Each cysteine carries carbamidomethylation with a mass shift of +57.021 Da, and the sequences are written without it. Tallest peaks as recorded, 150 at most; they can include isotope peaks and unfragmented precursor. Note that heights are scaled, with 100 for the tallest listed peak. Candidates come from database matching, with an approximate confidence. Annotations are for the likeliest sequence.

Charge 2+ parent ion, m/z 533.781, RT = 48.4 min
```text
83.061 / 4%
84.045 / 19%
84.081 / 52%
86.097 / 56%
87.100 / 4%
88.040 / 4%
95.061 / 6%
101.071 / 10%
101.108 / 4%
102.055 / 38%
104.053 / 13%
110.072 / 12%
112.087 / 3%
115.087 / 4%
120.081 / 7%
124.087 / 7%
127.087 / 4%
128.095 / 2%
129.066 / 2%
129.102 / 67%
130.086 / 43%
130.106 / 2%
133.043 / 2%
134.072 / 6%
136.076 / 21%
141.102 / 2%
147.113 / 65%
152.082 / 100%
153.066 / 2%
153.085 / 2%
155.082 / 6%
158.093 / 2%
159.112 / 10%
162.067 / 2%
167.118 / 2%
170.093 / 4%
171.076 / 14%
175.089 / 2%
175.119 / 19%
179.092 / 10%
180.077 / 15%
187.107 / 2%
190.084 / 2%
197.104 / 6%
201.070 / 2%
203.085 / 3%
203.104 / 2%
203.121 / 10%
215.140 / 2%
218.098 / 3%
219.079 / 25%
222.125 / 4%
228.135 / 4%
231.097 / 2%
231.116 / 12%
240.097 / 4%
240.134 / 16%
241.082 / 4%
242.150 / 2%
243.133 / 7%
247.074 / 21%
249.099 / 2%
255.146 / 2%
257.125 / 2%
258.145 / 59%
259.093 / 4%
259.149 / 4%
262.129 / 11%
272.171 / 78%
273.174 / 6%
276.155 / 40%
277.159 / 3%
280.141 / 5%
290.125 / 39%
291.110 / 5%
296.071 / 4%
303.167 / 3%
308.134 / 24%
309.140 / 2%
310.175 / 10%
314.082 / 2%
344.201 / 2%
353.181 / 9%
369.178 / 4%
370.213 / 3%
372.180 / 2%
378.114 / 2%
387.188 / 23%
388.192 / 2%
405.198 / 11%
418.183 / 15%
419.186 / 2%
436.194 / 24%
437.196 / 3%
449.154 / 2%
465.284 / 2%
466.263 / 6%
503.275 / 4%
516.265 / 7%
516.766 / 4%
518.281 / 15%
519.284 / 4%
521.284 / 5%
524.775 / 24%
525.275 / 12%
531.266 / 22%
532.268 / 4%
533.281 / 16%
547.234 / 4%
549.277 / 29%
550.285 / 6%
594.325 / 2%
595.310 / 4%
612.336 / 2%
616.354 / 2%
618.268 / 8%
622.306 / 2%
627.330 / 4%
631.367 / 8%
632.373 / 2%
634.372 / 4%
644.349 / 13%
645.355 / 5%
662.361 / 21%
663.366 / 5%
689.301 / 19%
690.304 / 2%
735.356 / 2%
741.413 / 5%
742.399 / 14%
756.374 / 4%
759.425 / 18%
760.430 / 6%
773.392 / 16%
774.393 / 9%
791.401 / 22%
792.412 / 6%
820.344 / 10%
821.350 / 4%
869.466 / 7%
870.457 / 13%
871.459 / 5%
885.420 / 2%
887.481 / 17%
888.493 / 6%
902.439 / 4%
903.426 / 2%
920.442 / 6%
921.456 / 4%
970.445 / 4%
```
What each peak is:
m/z 147.113: y1 +K
m/z 276.155: y2 +E
m/z 405.198: y3 +E
m/z 518.281: y4 +L
m/z 631.367: y5 +L
m/z 759.425: y6 +Q
m/z 887.481: y7 +Q
m/z 180.077: b1 +(+42.01)-H
m/z 308.134: b2 +Q
m/z 436.194: b3 +Q
m/z 549.277: b4 +L
m/z 662.361: b5 +L
m/z 791.401: b6 +E
m/z 920.442: b7 +E
m/z 129.102: y1-H2O
m/z 130.086: y1-NH3
m/z 258.145: y2-H2O
m/z 387.188: y3-H2O
m/z 741.413: y6-H2O
m/z 742.399: y6-NH3
m/z 869.466: y7-H2O
m/z 870.457: y7-NH3
m/z 290.125: b2-H2O
m/z 291.110: b2-NH3
m/z 418.183: b3-H2O
m/z 531.266: b4-H2O
m/z 644.349: b5-H2O
m/z 773.392: b6-H2O
m/z 902.439: b7-H2O
m/z 903.426: b7-NH3
m/z 152.082: a1
m/z 280.141: a2
m/z 521.284: a4
m/z 524.775: precursor-H2O^2
m/z 215.140: internal LE-CO
m/z 231.097: internal EE-CO
m/z 241.082: internal EE-H2O
m/z 242.150: internal QL
m/z 243.133: internal LE
m/z 257.125: internal QQ
m/z 259.093: internal EE
m/z 84.045: imm. E-H2O
m/z 84.081: imm. K-NH3
m/z 86.097: imm. L/I
m/z 101.071: imm. Q
m/z 101.108: imm. K
m/z 102.055: imm. E
m/z 110.072: imm. H
m/z 87.100: imm. L/I M+1
m/z 130.106: y1-H2O M+1
m/z 153.085: a1 M+1
m/z 259.149: y2-H2O M+1
m/z 277.159: y2 M+1
m/z 309.140: b2 M+1
m/z 388.192: y3-H2O M+1
m/z 419.186: b3-H2O M+1
m/z 437.196: b3 M+1
m/z 519.284: y4 M+1
m/z 525.275: precursor-H2O^2 M+1
m/z 532.268: b4-H2O M+1
m/z 550.285: b4 M+1
m/z 632.373: y5 M+1
m/z 645.355: b5-H2O M+1
m/z 663.366: b5 M+1
m/z 760.430: y6 M+1
m/z 774.393: b6-H2O M+1
m/z 792.412: b6 M+1
m/z 871.459: y7-NH3 M+1
Putative IDs:
1. (+42.01)-HQQLLEEK, fairly confident
Formula: C46H75N13O16
Theoretical neutral mass: 1065.5455 Da
Intensity explained: 67%
Bond coverage: 7 of 7
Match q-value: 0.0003
From protein: Myosin-10 (Myh10, Q61879)
Position in protein: 882-889
Order taken from the database: none

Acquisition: Sample species: Mus musculus. Sample conditions: material: whole brain lysate immunoprecipitate; treatment: anti-Gαo IP, GDP; dose: 100 µM nucleotide; extract: gel plug in-gel tryptic digest. Digestion protease: trypsin. Data were collected on Q Exactive Plus.